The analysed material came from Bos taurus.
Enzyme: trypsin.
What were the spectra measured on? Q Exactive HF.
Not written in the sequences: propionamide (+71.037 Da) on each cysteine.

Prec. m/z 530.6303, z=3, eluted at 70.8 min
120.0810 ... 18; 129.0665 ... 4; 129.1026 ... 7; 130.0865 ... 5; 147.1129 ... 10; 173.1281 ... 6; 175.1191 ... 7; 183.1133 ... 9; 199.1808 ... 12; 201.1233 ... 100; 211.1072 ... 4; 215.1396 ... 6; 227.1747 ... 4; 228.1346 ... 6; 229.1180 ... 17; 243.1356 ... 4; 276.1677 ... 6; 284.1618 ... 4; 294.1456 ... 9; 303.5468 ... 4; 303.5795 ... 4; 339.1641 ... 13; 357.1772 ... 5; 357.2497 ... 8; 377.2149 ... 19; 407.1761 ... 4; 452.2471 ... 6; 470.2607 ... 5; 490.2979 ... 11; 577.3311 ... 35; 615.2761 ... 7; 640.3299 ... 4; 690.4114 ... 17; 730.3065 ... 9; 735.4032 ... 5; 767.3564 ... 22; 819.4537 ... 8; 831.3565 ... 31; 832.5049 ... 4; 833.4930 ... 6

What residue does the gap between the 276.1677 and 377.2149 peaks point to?
The gap amounts to 101.0472; the matching residue is threonine (T) at residue mass 101.0477.

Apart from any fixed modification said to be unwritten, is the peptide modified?
None.

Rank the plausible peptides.
1. EVQLSTLELSITTR (99%)

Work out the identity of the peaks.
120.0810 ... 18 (none); 129.0665 ... 4 (none); 129.1026 ... 7 (none); 130.0865 ... 5 (none); 147.1129 ... 10 (none); 173.1281 ... 6 (none); 175.1191 ... 7 (y1); 183.1133 ... 9 (none); 199.1808 ... 12 (none); 201.1233 ... 100 (a2); 211.1072 ... 4 (b2-H2O); 215.1396 ... 6 (int TL); 227.1747 ... 4 (none); 228.1346 ... 6 (int VQ); 229.1180 ... 17 (b2); 243.1356 ... 4 (int LE); 276.1677 ... 6 (y2); 284.1618 ... 4 (none); 294.1456 ... 9 (none); 303.5468 ... 4 (none); 303.5795 ... 4 (none); 339.1641 ... 13 (b3-H2O); 357.1772 ... 5 (b3); 357.2497 ... 8 (none); 377.2149 ... 19 (y3); 407.1761 ... 4 (none); 452.2471 ... 6 (b4-H2O); 470.2607 ... 5 (b4); 490.2979 ... 11 (y4); 577.3311 ... 35 (y5); 615.2761 ... 7 (none); 640.3299 ... 4 (b6-H2O); 690.4114 ... 17 (y6); 730.3065 ... 9 (none); 735.4032 ... 5 (none); 767.3564 ... 22 (none); 819.4537 ... 8 (y7); 831.3565 ... 31 (none); 832.5049 ... 4 (none); 833.4930 ... 6 (none)

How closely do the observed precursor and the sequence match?
Computed m/z 530.6297, giving +1.2 ppm error.